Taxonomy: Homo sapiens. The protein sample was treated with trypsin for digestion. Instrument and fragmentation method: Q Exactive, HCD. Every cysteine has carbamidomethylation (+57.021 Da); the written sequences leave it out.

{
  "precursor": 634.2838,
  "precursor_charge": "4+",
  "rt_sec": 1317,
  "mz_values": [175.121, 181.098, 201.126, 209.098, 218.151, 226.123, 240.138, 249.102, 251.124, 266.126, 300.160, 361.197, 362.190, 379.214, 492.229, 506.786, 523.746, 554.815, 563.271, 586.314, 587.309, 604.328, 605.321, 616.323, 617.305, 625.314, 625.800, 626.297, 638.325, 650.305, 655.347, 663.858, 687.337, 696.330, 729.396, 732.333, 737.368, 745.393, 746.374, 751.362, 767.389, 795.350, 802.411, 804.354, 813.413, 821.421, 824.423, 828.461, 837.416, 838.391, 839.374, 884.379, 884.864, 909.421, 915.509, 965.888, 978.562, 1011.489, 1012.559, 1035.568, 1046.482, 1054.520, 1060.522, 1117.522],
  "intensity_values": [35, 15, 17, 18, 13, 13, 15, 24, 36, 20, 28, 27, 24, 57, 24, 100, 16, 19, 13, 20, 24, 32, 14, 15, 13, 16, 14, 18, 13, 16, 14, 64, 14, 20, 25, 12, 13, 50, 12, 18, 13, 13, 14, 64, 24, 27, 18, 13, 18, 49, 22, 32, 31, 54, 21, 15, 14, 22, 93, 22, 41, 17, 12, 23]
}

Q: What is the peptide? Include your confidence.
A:
1. QHIPQYCGSCWAHASTSAMADR [very strong]

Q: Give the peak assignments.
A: [(175.121, "y1"), (181.098, "y3^2+"), (249.102, "b2-NH3"), (266.126, "b2"), (361.197, "b3-H2O"), (362.190, "b3-NH3"), (379.214, "b3"), (492.229, "y4"), (523.746, "y10^2+"), (563.271, "y5"), (586.314, "b5-H2O"), (587.309, "b5-NH3"), (604.328, "b5"), (650.305, "y6"), (732.333, "y13^2+"), (751.362, "y7"), (767.389, "b6"), (795.350, "y15-H2O^2+"), (804.354, "y15^2+"), (838.391, "y8"), (909.421, "y9"), (965.888, "y17^2+"), (1046.482, "y10"), (1117.522, "y11")]

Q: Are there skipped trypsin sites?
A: Zero.

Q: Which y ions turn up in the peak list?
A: y1, y3, y4, y5, y6, y7, y8, y9, y10, y11, y13, y15 and y17.